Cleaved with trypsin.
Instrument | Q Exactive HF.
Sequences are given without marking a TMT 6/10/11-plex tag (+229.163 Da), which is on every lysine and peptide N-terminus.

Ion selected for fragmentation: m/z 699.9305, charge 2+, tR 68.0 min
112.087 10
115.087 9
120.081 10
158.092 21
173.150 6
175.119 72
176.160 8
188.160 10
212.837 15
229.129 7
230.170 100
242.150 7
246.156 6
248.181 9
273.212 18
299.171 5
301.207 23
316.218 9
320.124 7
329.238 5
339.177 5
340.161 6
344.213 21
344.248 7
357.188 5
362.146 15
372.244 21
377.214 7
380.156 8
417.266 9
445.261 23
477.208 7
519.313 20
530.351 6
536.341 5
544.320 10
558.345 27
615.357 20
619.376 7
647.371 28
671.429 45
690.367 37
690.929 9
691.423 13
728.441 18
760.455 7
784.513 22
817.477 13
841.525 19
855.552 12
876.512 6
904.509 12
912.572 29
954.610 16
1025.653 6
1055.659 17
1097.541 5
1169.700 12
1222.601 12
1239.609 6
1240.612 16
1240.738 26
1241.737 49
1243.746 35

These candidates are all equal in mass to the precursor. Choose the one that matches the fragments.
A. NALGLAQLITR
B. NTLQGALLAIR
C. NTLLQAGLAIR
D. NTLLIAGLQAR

Candidate D. Count of matched b and y ions: 3 for A, 7 for B, 9 for C and 16 for D.

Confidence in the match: almost certain
Fragment ions: 230.17 (intact tag), 175.12 (y1), 671.43 (b4), 912.57 (b7), 558.35 (b3), 445.26 (b2), 784.51 (b5), 158.09 (y1-NH3), 344.21 (b1), 615.36 (y6), 841.53 (y8), 728.44 (y7), 1055.66 (y10), 954.61 (y9), 691.42 (parent-NH3++), 855.55 (b6), 544.32 (y5), 112.09 (Imm-R-NH3), 316.22 (a1), 417.27 (a2), 690.93 (parent-H2O++), 242.15 (LQ internal), 229.13 (y2-NH3), 530.35 (a3), 246.16 (y2), 1025.65 (b8), 299.17 (GLQ internal), 357.19 (y3-NH3)